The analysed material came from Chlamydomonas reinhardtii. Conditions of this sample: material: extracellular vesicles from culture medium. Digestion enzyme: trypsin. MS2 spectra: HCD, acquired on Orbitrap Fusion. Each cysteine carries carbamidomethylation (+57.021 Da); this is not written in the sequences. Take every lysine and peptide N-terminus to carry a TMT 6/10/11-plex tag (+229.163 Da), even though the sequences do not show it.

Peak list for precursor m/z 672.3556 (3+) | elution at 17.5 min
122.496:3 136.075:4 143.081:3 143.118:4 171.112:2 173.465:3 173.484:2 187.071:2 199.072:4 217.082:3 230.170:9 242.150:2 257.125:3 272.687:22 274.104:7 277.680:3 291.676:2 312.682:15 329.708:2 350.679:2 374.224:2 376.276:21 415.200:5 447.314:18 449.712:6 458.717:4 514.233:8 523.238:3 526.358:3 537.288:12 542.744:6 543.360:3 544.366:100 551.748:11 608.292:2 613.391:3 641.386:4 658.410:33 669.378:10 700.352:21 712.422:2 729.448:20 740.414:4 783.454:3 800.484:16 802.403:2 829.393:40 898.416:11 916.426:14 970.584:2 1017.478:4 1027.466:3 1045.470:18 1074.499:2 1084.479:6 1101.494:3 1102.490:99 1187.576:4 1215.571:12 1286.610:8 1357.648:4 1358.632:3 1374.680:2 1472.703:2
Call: GSYYESEGIAANPAK
Posterior probability: 0.99
Formula: C84[13C]8H141N19[15N]2O29 | Precursor mass error: +1.8 ppm | Explained intensity: 84% | Cleavages seen: 13 of 14 | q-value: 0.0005 | Protein: Hydroxyproline-rich cell wall protein (CHLRE_16g693600v5, A0A2K3CSD7) | Protein positions: 75-89 | Taxon: Chlamydomonas reinhardtii | Measured neutral mass: 2014.045 Da
Fragment assignments: imm(Y) (136.075), int AA (143.081), int GI-CO (143.118), int GI (171.112), int EG (187.071), int ES-H2O (199.072), int ES (217.082), cleaved tag (230.170), int GIA (242.150), int AAN (257.125), y3(2+) (272.687), int SEG (274.104), y4(2+) (329.708), b2 (374.224), y1 (376.276), y2 (447.314), y3-H2O (526.358), b3 (537.288), y3 (544.366), y4-NH3 (641.386), y4 (658.410), b4 (700.352), y5-NH3 (712.422), y5 (729.448), y6-NH3 (783.454), y6 (800.484), b5 (829.393), b6-H2O (898.416), b6 (916.426), y8 (970.584), a7 (1017.478), b7-H2O (1027.466), b7 (1045.470), a8 (1074.499), b8-H2O (1084.479), b8 (1102.490), a9 (1187.576), b9 (1215.571), b10 (1286.610), b11 (1357.648)